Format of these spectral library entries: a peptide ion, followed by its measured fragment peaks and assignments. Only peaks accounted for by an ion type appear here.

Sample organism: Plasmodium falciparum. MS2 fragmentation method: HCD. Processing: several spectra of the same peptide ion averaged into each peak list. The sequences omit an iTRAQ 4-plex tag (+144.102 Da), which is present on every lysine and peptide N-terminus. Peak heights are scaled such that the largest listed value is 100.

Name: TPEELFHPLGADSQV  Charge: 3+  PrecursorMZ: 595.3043
101.071; 37 <imm Q>,
102.055; 18 <imm E>,
110.072; 100 <imm H>,
129.066; 16 <int(GA)>,
145.109; 57 <cleaved tag>,
183.150; 38 <int(PL-CO)>,
187.072; 10 <int(AD)>,
211.145; 26 <int(PL)>,
216.099; 13 <int(SQ)>,
218.163; 75 <a1>,
227.104; 12 <int(PE)>,
228.135; 30 <y2-H2O>,
229.120; 60 <y2-NH3>,
235.120; 15 <int(HP)>,
246.158; 77 <b1>,
268.167; 31 <int(PLG)>,
316.152; 14 <y3-NH3>,
339.204; 19 <int(PLGA)>,
356.147; 18 <int(PEE)>,
454.232; 51 <int(PLGAD)>,
469.231; 15 <int(PEEL)>,
472.256; 16 <b3>,
499.760; 62 <b7(2+)>,
548.286; 25 <b8(2+)>,
601.299; 43 <b4>,
604.830; 16 <b9(2+)>,
616.300; 11 <int(PEELF)>,
633.339; 42 <b10(2+)>,
668.859; 21 <b11(2+)>,
714.384; 59 <b5>,
726.372; 39 <b12(2+)>,
753.361; 31 <int(PEELFH)>,
760.884; 10 <b13-H2O(2+)>,
761.386; 12 <b13-H2O(2+)+i>,
833.459; 13 <a6>,
861.453; 68 <b6>,
970.517; 13 <a7>,
998.512; 22 <b7>
Reliability: 99%

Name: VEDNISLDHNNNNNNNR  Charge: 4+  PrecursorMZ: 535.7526
110.072; 59 <imm H>,
145.109; 28 <cleaved tag>,
173.129; 25 <int(IS-CO)>,
175.120; 20 <y1>,
201.124; 8 <int(IS)>,
216.184; 12 <a1>,
225.100; 13 <int(DH-CO)>,
229.094; 8 <int(NN)>,
244.179; 20 <b1>,
252.111; 12 <int(HN)>,
253.095; 25 <int(DH)>,
272.137; 10 <y2-NH3>,
289.164; 18 <y2>,
366.180; 5 <int(LDH)>,
373.223; 15 <b2>,
386.181; 7 <y3-NH3>,
403.207; 20 <y3>,
453.213; 7 <int(SLDH)>,
470.240; 5 <b3-H2O>,
488.251; 61 <b3>,
500.224; 7 <y4-NH3>,
517.251; 19 <y4>,
547.233; 11 <y9-NH3(2+)>,
555.746; 11 <y9(2+)>,
574.299; 10 <a4>,
585.267; 8 <b4-NH3>,
602.294; 100 <b4>,
614.265; 6 <y5-NH3>,
631.294; 10 <y5>,
704.807; 7 <y12-NH3(2+)>,
705.304; 7 <y12-NH3(2+)+i>,
713.319; 8 <y12(2+)>,
713.816; 11 <y12(2+)+i>,
715.381; 7 <b5>,
842.354; 5 <y7-NH3>,
859.382; 11 <y7>,
956.399; 14 <y8-NH3>,
973.425; 18 <y8>
Reliability: 99%

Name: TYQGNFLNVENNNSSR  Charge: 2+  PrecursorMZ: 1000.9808
145.106; 64 <cleaved tag>,
218.161; 53 <a1>,
246.156; 100 <b1>,
409.214; 38 <b2>,
463.227; 28 <y4>,
537.279; 81 <b3>,
691.308; 73 <y6>,
708.341; 50 <b5>,
855.393; 50 <b6>,
1033.464; 56 <y9>,
1146.551; 46 <y10>,
1293.589; 30 <y11>,
1464.675; 46 <y13>
Reliability: 99%

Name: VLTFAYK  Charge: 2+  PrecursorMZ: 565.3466
136.076; 11 <imm Y>,
145.107; 22 <cleaved tag>,
216.181; 4 <a1>,
244.176; 10 <b1>,
291.214; 94 <y1>,
357.261; 3 <b2>,
430.315; 4 <a3>,
440.298; 48 <b3-H2O>,
454.278; 100 <y2>,
458.311; 8 <b3>,
525.315; 89 <y3>,
556.341; 16 <parent-H2O(2+)>,
577.385; 7 <a4>,
587.368; 15 <b4-H2O>,
605.378; 10 <b4>,
672.383; 74 <y4>,
676.415; 18 <b5>,
755.420; 4 <y5-H2O>,
773.431; 68 <y5>,
839.476; 3 <b6>,
868.503; 4 <y6-H2O>,
886.515; 65 <y6>
Reliability: 99%